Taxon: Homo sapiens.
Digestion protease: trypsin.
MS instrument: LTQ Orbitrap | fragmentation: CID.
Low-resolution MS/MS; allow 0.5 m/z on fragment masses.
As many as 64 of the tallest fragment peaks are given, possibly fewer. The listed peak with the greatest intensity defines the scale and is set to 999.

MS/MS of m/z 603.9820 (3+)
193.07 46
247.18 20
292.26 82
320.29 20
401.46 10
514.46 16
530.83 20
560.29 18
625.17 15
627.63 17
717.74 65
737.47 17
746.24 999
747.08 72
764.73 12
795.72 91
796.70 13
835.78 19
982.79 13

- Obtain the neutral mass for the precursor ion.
  Taking the proton mass 1.00728 off the m/z and then multiplying by 3 gives 1808.924 Da.

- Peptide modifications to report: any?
  Yes, report carbamidomethylation on the N-terminus.

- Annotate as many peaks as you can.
  y3+ +ILR = 401.46; y5+ +LL = 627.63; y7+ +AH = 835.78; y8+ +F = 982.79; y12++ = 717.74; y13++ +G = 746.24; y14++ +V = 795.72; b2+ +[Carbamidomethyl]-YV = 320.29; a2+ = 292.26

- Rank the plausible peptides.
  [Carbamidomethyl]-YVGGQEHFAHLLILR (good)

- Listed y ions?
  y3, y5, y7, y8, y12, y13 and y14.